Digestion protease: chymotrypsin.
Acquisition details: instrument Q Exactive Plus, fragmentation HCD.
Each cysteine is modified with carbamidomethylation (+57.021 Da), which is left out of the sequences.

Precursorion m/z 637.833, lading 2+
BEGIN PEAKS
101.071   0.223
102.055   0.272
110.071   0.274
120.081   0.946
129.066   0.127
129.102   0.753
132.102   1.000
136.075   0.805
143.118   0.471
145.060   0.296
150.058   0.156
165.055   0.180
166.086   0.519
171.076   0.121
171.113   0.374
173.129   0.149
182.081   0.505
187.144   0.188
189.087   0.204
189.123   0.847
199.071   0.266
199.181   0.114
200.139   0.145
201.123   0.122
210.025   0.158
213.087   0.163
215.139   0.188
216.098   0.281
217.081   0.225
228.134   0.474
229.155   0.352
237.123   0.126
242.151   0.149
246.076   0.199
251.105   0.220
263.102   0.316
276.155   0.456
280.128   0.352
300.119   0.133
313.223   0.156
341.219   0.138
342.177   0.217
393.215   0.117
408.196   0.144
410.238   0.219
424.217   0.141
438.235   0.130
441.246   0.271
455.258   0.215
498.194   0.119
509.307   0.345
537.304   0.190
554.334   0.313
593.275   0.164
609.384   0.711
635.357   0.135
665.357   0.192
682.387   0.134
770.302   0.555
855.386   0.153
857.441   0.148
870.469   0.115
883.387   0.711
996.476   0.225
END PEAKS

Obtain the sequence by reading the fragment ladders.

Taking the precursor at m/z 637.833 with its charge of 2+, we get a neutral mass of 1273.651 Da.

y series | from C-terminus | start H2O + H+ (19.018):
y1 132.102: +113.084 = L/I
y2 189.123: +57.021 = G
y3 276.155: +87.032 = S
y 593.275: +317.120 = a gap consistent with M + W
MH+ minus the last y ion: 681.38 = residues left unassigned

Beginning at a proton (1.007), read the b ions from the N-terminus:
b2 171.113: +170.106 = a gap consistent with A + V, or G + L/I
b3 228.134: +57.021 = G
b4 341.219: +113.085 = L/I
b5 455.258: +114.039 = N
b6 554.334: +99.076 = V
b7 682.387: +128.053 = Q
b9 870.469: +188.082 = a gap consistent with S + T

Across the two ladders, b 870.469 to the complement of y 276.155: 129.04 = E

Partial sequence: [170.106 Da]GLNVQ[188.082 Da]ESGL. L = Leu or Ile.

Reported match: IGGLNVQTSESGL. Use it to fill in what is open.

IG weighs 170.106, for the gap of 170.106.
TS weighs 188.080, for the gap of 188.082.
The peptide's calculated mass is 1273.651 Da.

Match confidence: confident, 99%
Matched peaks:
101.071 → imm Q
102.055 → imm E
132.102 → y(1)
143.118 → a(2)
171.113 → b(2)
189.123 → y(2)
200.139 → a(3)
228.134 → b(3)
276.155 → y(3)
313.223 → a(4)
341.219 → b(4)
342.177 → int(NVQ)
438.235 → b(5)-NH3
455.258 → b(5)
537.304 → b(6)-NH3
554.334 → b(6)
593.275 → y(6)
665.357 → b(7)-NH3
682.387 → b(7)
870.469 → b(9)